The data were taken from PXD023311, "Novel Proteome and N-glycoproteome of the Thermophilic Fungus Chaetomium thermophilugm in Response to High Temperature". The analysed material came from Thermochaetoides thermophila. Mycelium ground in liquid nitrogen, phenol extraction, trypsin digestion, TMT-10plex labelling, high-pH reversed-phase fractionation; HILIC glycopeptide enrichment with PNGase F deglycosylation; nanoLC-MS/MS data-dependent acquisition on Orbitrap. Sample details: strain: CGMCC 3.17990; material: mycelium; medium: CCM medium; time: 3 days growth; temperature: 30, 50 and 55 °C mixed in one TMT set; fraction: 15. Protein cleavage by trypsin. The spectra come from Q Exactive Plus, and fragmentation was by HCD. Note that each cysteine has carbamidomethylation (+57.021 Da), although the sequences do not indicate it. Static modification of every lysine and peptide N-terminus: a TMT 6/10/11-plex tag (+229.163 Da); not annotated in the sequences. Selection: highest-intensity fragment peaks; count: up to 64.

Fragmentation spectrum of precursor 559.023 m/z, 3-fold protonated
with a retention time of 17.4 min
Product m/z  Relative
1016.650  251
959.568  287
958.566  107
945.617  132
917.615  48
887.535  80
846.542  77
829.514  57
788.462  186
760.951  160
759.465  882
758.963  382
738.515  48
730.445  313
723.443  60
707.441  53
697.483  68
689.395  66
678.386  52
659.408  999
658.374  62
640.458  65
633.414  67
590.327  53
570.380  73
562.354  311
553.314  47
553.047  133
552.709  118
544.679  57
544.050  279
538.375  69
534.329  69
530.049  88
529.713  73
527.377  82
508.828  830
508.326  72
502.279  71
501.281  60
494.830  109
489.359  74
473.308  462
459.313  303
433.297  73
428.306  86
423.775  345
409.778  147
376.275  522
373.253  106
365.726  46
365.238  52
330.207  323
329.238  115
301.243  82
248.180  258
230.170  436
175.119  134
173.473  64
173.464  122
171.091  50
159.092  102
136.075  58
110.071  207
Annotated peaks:
y1 376.275
y2 562.354
y3 659.408
y3 2+ 330.207
y4 730.445
y4 2+ 365.726
y5 829.514
b3 2+ 373.253
b4 846.542
b4 2+ 423.775
b5 945.617
b5 2+ 473.308
b6 1016.650
b6 2+ 508.828
b2-H2O 640.458
a5 917.615
W immonium 159.092
whole tag 230.170
Candidate: KASTVAPWK (confident)
Mods: only the fixed ones
Chemical formula: C70[13C]12H134N15[15N]3O18
Calculated mass: 1674.0437 Da
Share of listed intensity explained: 48%
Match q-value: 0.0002
Protein: NADH:flavin oxidoreductase/NADH oxidase N-terminal domain-containing protein (CTHT_0047330, G0S9V6)
Residues: 144-152
Protein's organism: Chaetomium thermophilum
Observed mass: 1674.047 Da
Residues the ladder does not order: K1-S3